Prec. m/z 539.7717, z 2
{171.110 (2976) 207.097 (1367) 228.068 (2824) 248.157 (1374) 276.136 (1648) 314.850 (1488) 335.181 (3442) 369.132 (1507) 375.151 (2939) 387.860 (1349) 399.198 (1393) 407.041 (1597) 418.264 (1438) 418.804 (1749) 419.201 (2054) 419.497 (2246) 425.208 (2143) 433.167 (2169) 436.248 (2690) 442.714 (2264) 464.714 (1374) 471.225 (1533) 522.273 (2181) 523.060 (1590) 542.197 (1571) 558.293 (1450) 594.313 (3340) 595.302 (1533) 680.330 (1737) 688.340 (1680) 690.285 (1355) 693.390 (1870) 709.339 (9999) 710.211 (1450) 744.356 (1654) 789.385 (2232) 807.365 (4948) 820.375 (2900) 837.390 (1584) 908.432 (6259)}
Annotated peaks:
171.110	b2
248.157	y2
375.151	int(DSAT)
419.201	y8 2+
436.248	y4
594.313	y6
709.339	y7
744.356	b8
820.375	y8-NH3
837.390	y8
908.432	y9
ID: GLAQDSATSTK
Confidence: almost certain, 99%
Chemical formula: C43H75N13O19
Theoretical neutral mass: 1077.5302 Da
Precursor error: -1.3 ppm
Cleavages seen: 7 of 10
Protein match: 3-hydroxyisobutyrate dehydrogenase, mitochondrial (Hibadh, P29266)
Protein positions: 286-296
Measured neutral mass: 1077.529 Da
Termini: one end was not made by the enzyme
Order not shown by the fragments: G1-L2, S6-A7, T10-K11

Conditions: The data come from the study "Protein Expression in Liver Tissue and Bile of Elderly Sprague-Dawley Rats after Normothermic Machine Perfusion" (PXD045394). Sample: Rattus norvegicus. Conditions of this sample: strain: Sprague-Dawley; material: liver tissue. Proteolysis was carried out with trypsin. Data acquired on impact II.